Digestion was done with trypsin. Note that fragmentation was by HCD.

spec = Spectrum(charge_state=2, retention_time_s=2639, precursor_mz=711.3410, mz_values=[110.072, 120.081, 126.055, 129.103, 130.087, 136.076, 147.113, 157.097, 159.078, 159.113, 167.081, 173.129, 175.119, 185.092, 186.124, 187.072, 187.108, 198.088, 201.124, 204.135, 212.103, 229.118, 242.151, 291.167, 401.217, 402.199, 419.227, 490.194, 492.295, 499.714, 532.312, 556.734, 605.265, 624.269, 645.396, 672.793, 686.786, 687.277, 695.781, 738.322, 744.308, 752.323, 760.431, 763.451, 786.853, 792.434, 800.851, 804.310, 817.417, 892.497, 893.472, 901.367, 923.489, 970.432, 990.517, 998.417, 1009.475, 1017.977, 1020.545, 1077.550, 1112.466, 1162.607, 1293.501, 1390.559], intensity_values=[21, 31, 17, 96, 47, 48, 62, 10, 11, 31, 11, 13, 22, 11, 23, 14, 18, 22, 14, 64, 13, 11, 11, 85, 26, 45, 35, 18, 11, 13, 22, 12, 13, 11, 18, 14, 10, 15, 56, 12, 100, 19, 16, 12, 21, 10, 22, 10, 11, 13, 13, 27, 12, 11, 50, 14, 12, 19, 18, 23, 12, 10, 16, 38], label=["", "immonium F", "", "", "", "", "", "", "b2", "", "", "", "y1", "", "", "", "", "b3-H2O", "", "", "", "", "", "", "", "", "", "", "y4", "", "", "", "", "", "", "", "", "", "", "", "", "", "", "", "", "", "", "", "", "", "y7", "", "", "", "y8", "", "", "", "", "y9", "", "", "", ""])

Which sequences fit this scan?
GTGESPTNWAVFR
Reliability: 99%